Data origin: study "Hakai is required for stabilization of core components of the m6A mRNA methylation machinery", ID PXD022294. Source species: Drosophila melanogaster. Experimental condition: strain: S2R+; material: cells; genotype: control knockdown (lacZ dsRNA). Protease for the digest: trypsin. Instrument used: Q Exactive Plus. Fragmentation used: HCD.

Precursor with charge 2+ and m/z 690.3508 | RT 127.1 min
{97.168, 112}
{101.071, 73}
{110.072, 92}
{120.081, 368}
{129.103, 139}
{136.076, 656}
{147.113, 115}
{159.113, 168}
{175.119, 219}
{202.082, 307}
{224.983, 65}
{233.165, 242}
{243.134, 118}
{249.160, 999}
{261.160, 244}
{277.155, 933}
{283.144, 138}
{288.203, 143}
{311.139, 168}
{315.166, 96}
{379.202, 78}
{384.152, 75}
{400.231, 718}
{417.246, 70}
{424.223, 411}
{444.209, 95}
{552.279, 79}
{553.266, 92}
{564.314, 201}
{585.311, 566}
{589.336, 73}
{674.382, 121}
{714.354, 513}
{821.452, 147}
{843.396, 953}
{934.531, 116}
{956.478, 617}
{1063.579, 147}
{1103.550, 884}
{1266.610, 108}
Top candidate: IYFLEEGQPGAR - near certain
PTMs: none | Molecular formula: C63H94N16O19 | Mass error: -0.8 ppm | Bond coverage: 8 of 11 | Source protein: Centrosomin (cnn, P54623) | Residues: 63-74
Fragment annotation:
ion	m/z
y1	175.119
y4	400.231
y6	585.311
y7	714.354
y8	843.396
y9	956.478
y10	1103.550
y10++	552.279
y11	1266.610
b2	277.155
b3	424.223
a2	249.160
internal FL-CO	233.165
internal LE	243.134
internal FL	261.160
internal YF-CO	283.144
internal YF	311.139
internal YFLE	553.266
immonium Q	101.071
immonium F	120.081
immonium Y	136.076